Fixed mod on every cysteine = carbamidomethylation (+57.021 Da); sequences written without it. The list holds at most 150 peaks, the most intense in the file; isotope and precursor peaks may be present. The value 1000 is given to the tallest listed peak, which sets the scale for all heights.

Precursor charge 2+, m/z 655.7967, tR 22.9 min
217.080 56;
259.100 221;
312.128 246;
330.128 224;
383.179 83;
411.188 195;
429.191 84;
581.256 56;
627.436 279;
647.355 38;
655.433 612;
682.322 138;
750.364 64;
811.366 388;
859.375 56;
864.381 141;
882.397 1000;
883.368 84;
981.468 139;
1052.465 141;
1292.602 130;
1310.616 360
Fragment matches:
| m/z | ion |
|---|---|
| 330.128 | b3 |
| 411.188 | b4-18 |
| 429.191 | b4 |
| 682.322 | y5 |
| 811.366 | y6 |
| 864.381 | y7-18 |
| 882.397 | y7 |
| 981.468 | y8 |
Candidates, best first:
- EEAVAETDQYR, probability 90%
Error: +0.2 ppm
Bonds covered: 4 of 10
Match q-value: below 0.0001
Taxon: Mus musculus
Order taken from the database: E1-A3, T7-R11

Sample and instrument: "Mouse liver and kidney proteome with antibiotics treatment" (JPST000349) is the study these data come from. Sample source (organism): Mus musculus. Recorded for this sample: material: kidney. Proteolytic enzyme: trypsin. MS instrument: TripleTOF 5600.